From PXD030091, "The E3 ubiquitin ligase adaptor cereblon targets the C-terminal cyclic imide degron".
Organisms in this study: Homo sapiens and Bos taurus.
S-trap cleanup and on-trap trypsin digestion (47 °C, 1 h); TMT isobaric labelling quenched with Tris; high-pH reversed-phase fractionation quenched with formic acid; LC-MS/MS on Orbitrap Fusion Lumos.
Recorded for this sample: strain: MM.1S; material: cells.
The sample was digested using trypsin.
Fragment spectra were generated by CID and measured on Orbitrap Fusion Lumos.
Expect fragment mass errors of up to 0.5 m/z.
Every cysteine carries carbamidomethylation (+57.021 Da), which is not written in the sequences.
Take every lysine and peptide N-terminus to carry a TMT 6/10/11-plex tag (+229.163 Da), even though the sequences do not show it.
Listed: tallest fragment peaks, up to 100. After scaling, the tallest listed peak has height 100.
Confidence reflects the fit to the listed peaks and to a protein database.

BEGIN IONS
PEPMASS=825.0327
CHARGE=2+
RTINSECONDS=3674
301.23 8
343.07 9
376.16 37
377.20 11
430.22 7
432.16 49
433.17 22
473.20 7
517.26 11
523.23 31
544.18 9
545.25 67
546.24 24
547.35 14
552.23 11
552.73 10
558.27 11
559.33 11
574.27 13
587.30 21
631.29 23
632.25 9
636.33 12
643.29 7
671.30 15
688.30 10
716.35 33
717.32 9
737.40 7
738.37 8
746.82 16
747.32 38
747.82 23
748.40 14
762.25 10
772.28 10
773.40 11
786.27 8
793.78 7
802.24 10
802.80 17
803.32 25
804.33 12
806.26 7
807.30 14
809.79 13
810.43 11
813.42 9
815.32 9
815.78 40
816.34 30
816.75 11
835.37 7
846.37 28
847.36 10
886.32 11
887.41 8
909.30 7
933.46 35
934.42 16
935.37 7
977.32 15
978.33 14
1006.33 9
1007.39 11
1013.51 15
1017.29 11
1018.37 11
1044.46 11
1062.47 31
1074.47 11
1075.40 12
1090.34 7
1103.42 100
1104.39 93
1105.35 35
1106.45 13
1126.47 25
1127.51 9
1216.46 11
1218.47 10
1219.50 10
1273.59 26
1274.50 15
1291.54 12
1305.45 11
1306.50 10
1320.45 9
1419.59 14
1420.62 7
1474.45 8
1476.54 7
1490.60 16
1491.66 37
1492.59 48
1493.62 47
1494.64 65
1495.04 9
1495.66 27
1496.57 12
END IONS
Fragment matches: 376.16 [y1], 523.23 [y2], 636.33 [y3], 846.37 [y5], 933.46 [y6], 1062.47 [y7], 587.30 [b1], 716.35 [b2], 803.32 [b3], 1013.51 [b5], 1273.59 [b7], 1044.46 [y7-H2O], 786.27 [b3-NH3], 559.33 [a1], 688.30 [a2], 815.78 [precursor-H2O++], 377.20 [y1 13C], 717.32 [b2 13C], 804.33 [b3 13C], 847.36 [y5 13C], 934.42 [y6 13C], 1274.50 [b7 13C]
Top hit: KESPLLFK
Estimated confidence: strong
PTMs: only the fixed ones | Monoisotopic mass: 1648.0532 Da | Mass error: -1.4 ppm | Measured neutral mass: 1648.051 Da | Stretches of unproven order: P4-L5